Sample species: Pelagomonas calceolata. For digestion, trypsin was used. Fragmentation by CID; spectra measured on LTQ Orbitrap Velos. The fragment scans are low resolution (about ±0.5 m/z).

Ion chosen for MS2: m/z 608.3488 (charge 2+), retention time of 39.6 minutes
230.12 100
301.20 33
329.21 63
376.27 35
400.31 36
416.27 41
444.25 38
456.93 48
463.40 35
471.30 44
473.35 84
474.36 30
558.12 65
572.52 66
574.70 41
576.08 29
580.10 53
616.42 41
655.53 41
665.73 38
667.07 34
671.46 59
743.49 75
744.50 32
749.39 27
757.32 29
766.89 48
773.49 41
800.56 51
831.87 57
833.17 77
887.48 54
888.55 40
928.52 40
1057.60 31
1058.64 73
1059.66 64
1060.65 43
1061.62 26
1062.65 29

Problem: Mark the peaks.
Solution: 416.27 is y(3) | 616.42 is y(5) | 887.48 is y(8) | 444.25 is y(8)(2+) | 329.21 is b(1) | 400.31 is b(2) | 471.30 is b(3) | 671.46 is b(5) | 800.56 is b(6) | 928.52 is b(7) | 301.20 is a(1)

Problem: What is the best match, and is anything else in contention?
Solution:
  (+229.16)-VAAEAEQLR | very strong

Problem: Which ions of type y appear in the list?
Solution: y3, y5 and y8.

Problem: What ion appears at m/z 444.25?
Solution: At m/z 444.25: y(8)(2+), corresponding to the last 8 residues (AAEAEQLR), charge 2+.

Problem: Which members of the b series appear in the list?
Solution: b1, b2, b3, b5, b6 and b7.